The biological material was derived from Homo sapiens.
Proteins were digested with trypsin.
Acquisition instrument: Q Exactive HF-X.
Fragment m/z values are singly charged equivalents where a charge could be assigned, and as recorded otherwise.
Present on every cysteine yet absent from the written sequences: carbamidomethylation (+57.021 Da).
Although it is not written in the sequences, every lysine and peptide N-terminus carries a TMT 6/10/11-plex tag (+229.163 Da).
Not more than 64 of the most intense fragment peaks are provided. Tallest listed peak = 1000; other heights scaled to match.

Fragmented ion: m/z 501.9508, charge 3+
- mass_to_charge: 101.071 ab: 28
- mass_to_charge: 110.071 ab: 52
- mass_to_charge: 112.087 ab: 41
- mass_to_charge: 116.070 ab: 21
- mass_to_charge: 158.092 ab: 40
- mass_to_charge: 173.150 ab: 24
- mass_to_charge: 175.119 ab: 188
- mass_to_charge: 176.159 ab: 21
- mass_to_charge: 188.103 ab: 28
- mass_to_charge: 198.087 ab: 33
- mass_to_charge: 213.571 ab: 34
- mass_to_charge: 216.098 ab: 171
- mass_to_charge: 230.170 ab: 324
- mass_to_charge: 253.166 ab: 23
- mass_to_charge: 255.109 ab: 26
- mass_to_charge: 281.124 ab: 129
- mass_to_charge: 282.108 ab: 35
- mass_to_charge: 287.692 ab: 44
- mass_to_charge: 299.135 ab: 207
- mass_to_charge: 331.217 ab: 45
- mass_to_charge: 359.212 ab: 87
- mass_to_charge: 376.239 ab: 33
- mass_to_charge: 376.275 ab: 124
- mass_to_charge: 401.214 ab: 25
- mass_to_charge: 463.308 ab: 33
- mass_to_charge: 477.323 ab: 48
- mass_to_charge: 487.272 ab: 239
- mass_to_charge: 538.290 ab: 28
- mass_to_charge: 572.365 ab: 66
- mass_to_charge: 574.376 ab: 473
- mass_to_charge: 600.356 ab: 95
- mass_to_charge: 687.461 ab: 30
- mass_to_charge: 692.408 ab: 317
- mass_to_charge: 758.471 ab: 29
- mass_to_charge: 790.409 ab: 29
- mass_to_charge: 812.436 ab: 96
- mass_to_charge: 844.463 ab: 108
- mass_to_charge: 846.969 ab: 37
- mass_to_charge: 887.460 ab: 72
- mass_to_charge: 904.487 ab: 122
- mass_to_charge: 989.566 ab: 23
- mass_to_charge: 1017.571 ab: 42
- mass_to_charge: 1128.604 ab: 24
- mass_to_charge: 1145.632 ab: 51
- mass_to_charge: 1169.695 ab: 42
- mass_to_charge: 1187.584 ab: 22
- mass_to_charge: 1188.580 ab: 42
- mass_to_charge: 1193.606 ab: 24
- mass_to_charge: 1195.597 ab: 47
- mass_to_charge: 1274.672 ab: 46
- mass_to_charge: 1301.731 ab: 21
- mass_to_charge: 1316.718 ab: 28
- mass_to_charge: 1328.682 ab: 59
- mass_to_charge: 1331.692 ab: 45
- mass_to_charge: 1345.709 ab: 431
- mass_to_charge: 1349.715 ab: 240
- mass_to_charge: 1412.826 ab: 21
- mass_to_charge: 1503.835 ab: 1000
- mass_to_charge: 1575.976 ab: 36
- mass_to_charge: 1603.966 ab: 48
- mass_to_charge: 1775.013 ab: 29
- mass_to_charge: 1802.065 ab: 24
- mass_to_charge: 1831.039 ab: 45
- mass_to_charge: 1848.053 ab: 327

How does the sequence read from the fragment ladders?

The precursor has m/z 501.9508 and charge 3+, which gives a neutral mass of 1502.831 Da.

The y series goes from the C-terminus, and its starting value is water plus a proton (19.018):
y1 175.119: +156.101 = R
y3 692.408: +517.289 = tentatively C(+57.02) + K(+229.16), order unknown
y5 904.487: +212.079 = tentatively D + P, order unknown
y6 1017.571: +113.084 = L/I
y7 1145.632: +128.061 = Q
Gap between the last y ion and the whole peptide (MH+): 358.21 = E with the terminal +229.16

Starting from a proton (1.007), the b series reads from the N-terminus:
b1 359.212: +358.205 = E with the terminal +229.16
b2 487.272: +128.060 = Q
b3 600.356: +113.084 = L/I
b5 812.436: +212.080 = tentatively D + P, order unknown
b6 1169.695: +357.259 = K(+229.16)
Between the last b ion and the whole peptide (MH+ - H2O): 316.13 = tentatively C(+57.02) + R, order unknown

Joining the ladders at b 1169.695 and y 175.119: 160.03 = C(+57.02)

So far the sequence reads EQL[gap 212.080]KCR, with masses in place of the unread parts. Leu and Ile weigh the same, so both are written L.

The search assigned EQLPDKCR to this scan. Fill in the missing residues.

The gap of 212.080 is PD, calculated 212.080.
The peptide's calculated mass is 1502.828 Da.

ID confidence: 0.99
Assigned peaks: p = 1503.835; whole tag = 230.170; y3 = 692.408; b2 = 487.272; y1 = 175.119; y5 = 904.487; b5 = 812.436; b3 = 600.356; b1 = 359.212; y5-NH3 = 887.460; a3 = 572.365; y7 = 1145.632; a1 = 331.217; y6 = 1017.571; b6 = 1169.695; imm R-NH3 = 112.087; y1-NH3 = 158.092; y4-NH3 = 790.409; imm Q = 101.071; y7-NH3 = 1128.604